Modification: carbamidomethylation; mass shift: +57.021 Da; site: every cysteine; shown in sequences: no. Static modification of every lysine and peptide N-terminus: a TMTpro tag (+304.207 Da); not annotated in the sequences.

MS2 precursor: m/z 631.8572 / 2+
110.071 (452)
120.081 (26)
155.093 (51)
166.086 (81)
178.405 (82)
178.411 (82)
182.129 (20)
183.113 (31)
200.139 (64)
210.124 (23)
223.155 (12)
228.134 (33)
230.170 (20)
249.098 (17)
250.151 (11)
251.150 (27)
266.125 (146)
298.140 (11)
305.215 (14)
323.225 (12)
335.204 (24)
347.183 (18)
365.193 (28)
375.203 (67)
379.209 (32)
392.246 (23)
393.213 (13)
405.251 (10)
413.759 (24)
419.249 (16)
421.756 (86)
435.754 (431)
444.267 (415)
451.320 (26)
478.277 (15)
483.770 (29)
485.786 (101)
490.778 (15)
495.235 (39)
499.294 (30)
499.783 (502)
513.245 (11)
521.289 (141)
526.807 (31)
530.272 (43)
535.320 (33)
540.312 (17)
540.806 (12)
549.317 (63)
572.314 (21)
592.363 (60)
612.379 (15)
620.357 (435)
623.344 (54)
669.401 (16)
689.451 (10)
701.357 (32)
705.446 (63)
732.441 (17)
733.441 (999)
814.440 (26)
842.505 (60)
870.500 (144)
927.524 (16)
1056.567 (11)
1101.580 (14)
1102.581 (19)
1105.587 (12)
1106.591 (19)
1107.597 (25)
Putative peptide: SEVLHQVF, very high
Mods: only the fixed ones | Chemical formula: C52[13C]7H92N12[15N]2O16 | Calculated mass: 1261.6991 Da | Precursor error: +0.6 ppm | Intensity explained: 73% | Cleavages seen: 7 of 7 | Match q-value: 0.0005 | Taxon: Homo sapiens | Order taken from the database: none
Matched peaks: 110.071 [imm(H)], 120.081 [imm(F)], 166.086 [y(1)], 200.139 [int QV-CO], 223.155 [int LH-CO], 228.134 [int QV], 251.150 [int LH], 266.125 [int HQ], 305.215 [cleaved tag], 365.193 [int HQV], 375.203 [y(3)-H2O], 379.209 [int LHQ], 392.246 [b(1)], 393.213 [y(3)], 435.754 [b(5)++], 478.277 [int VLHQ], 490.778 [b(6)-H2O++], 499.783 [b(6)++], 513.245 [y(4)-NH3], 521.289 [b(2)], 530.272 [y(4)], 540.312 [b(7)-H2O++], 540.806 [b(7)-NH3++], 549.317 [b(7)++], 592.363 [a(3)], 620.357 [b(3)], 623.344 [prec-NH3++], 705.446 [a(4)], 733.441 [b(4)], 842.505 [a(5)], 870.500 [b(5)]

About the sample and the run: The sample material stems from Homo sapiens. The protein sample was treated with trypsin for digestion. Instrument used: Orbitrap Fusion Lumos. Fragmentation used: HCD.